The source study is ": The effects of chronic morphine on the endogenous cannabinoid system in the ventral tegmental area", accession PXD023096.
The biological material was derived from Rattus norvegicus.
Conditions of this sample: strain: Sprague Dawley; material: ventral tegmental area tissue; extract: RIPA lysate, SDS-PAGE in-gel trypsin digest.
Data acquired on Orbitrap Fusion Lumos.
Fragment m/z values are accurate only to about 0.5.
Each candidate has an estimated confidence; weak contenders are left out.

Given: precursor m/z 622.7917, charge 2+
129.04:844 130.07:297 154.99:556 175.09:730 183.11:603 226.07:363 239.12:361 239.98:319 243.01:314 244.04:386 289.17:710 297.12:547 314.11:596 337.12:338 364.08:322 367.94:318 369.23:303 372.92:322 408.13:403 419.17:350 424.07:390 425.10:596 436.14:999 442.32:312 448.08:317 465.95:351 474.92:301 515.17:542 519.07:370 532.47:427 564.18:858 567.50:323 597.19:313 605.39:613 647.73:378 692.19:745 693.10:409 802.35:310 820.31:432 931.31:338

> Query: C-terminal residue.
Residue: arginine (R).

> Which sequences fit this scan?
[Dehydrated]-EANQQQQFNR
Confidence: 0.99
Could also be: none in contention

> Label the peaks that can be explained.
ion	m/z
a2	154.99
y1	175.09
b2	183.11
y2	289.17
b3	297.12
b4-NH3	408.13
b4	425.10
y3	436.14
y7^2+	474.92
y4	564.18
y9^2+	567.50
y5	692.19
y5 isotope	693.10
y6	820.31

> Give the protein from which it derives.
Spectrin alpha chain, non-erythrocytic 1 (Sptan1, P16086), residues 676 to 685.

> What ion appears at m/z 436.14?
What appears at m/z 436.14 is y3, namely the last 3 residues (FNR), charge 1+.